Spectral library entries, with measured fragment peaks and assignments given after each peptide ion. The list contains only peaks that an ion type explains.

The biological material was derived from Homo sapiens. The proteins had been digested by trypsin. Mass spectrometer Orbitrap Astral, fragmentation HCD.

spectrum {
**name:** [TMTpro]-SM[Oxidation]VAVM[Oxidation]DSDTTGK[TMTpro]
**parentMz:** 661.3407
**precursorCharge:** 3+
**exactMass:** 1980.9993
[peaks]
175.109;8 "internal-TT-CO", 185.054;7 "internal-DS-H2O", 185.092;14 "internal-TT-H2O", 199.072;11 "internal-DT-H2O", 203.066;10 "internal-DS",
203.102;7 "internal-TT", 217.082;7 "internal-DT", 247.111;13 "internal-M[Oxidation]V", 263.068;24 "internal-M[Oxidation]D", 305.214;18 "intact tag",
350.101;11 "internal-M[Oxidation]DS", 362.137;10 "internal-VM[Oxidation]D", 392.246;13 "b1+", 419.141;6 "internal-DSDT", 451.318;19 "y1+",
465.127;12 "internal-M[Oxidation]DSD", 475.285;14 "b2-CH4SO+", 508.341;100 "y2+", 539.282;55 "b2+", 574.350;16 "b3-CH4SO+",
609.392;39 "y3+", 638.350;75 "b3+", 645.387;31 "b4-CH4SO+", 681.387;5 "a4+", 709.387;96 "b4+",
710.432;21 "y4+", 744.462;15 "b5-CH4SO+", 780.465;7 "a5+", 808.452;37 "b5+", 825.462;16 "y5+",
894.483;8 "y6-H2O+", 912.500;5 "y6+", 1027.519;6 "y7+", 1110.552;7 "y8-CH4SO+"
}
Probability correct: 0.99

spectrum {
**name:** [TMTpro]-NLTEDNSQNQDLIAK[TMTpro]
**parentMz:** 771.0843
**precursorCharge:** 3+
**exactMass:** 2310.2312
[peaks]
202.082;4 "internal-NS", 216.098;5 "internal-SQ", 230.077;3 "internal-DN", 243.108;11 "internal-QN", 244.094;8 "internal-QD",
305.214;7 "intact tag", 358.136;13 "internal-NQD", 419.259;21 "b1+", 451.320;50 "y1+", 504.346;8 "a2+",
522.358;100 "y2+", 532.341;27 "b2+", 615.383;5 "b3-H2O+", 633.389;33 "b3+", 635.441;40 "y3+",
744.424;4 "b4-H2O+", 748.526;10 "y4+", 762.432;27 "b4+", 863.552;4 "y5+", 877.460;32 "b5+",
991.499;18 "b6+", 1050.539;4 "a7+", 1060.528;8 "b7-H2O+", 1078.530;12 "b7+", 1206.590;14 "b8+"
}
Probability correct: 0.99

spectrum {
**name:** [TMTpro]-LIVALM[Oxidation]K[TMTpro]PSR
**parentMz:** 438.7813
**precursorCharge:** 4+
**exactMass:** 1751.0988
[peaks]
112.086;12 "immonium R-NH3", 175.118;21 "y1+", 244.138;17 "y2-H2O+", 305.215;49 "intact tag", 359.204;27 "y3+",
390.303;29 "a1+", 418.297;92 "b1+", 503.386;30 "a2+", 526.314;54 "y6++", 531.381;100 "b2+",
561.834;94 "y7++", 611.366;35 "y8++", 630.448;50 "b3+", 701.493;18 "b4+"
}
Probability correct: 0.99

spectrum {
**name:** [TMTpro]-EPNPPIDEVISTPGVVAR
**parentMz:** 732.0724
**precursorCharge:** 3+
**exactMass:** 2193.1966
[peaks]
155.082;4 "internal-PG", 175.119;18 "y1+", 195.114;4 "internal-PP", 212.102;8 "internal-PN", 245.076;9 "internal-DE",
254.149;6 "internal-PGV", 308.197;5 "internal-PPI", 326.170;5 "internal-PID", 423.223;35 "internal-PPID", 434.257;42 "b1+",
455.211;6 "internal-PIDE", 501.315;6 "y5+", 552.265;22 "internal-PPIDE", 598.366;30 "y6+", 617.361;10 "a3+",
628.320;4 "b3-NH3+", 645.352;100 "b3+", 681.403;6 "y7-H2O+", 699.412;12 "y7+", 726.064;4 "prec-H2O+++",
742.414;8 "b4+", 786.445;34 "y8+", 899.524;47 "y9+", 998.596;6 "y10+", 1109.621;4 "y11-H2O+",
1127.650;6 "y11+", 1242.671;13 "y12+"
}
Probability correct: 0.99